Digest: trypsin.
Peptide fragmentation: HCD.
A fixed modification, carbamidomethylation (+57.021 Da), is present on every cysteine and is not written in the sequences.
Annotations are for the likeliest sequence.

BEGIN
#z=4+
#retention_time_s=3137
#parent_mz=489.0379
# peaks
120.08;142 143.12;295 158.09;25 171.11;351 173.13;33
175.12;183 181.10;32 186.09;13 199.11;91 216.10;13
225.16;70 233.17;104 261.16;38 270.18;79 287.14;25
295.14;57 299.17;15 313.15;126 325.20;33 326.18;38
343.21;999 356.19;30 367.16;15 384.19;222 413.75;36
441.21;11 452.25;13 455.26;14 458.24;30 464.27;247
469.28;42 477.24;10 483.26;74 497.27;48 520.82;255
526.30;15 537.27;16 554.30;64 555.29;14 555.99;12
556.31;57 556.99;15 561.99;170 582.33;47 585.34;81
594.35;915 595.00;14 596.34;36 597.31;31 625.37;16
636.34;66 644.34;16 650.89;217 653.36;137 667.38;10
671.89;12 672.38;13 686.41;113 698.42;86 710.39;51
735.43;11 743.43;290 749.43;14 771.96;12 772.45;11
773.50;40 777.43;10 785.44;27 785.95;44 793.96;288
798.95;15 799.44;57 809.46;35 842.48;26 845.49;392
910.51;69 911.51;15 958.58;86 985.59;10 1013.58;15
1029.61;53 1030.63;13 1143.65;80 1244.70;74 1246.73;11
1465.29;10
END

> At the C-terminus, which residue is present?
R = arginine.

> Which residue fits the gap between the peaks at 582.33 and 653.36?
The difference is 71.03, which corresponds to alanine (A), residue mass 71.04.

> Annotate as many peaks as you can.
120.08 imm F | 143.12 a2 | 158.09 y1-NH3 | 171.11 b2 | 175.12 y1 | 181.10 PT-H2O internal | 186.09 NA internal | 199.11 PT internal | 216.10 TN internal | 233.17 IF-CO internal | 261.16 IF internal | 270.18 b3 | 287.14 TNA internal | 295.14 PTN-H2O internal | 299.17 NAI internal | 313.15 PTN internal | 325.20 y3-H2O | 326.18 y3-NH3 | 343.21 y3 | 384.19 PTNA internal | 413.75 y7^2 | 441.21 y4-NH3 | 455.26 y8-H2O^2 | 458.24 y4 | 464.27 y8^2 | 497.27 PTNAI internal | 520.82 y9^2 | 561.99 y15^3 | 582.33 b6 | 585.34 y10-H2O^2 | 594.35 y10^2 | 597.31 y5-NH3 | 625.37 a7 | 636.34 b7-NH3 | 644.34 PTNAIF internal | 650.89 y11^2 | 653.36 b7 | 686.41 y12^2 | 710.39 y6-NH3 | 743.43 y13^2 | 785.44 y14-NH3^2 | 785.95 y14-NH3^2 isotope | 793.96 y14^2 | 809.46 y7-NH3 | 842.48 y15^2 | 845.49 b16-H2O^2 | 910.51 y8-NH3

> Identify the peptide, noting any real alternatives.
GLVPTNAIFITVLRDPAR (prob. 99%)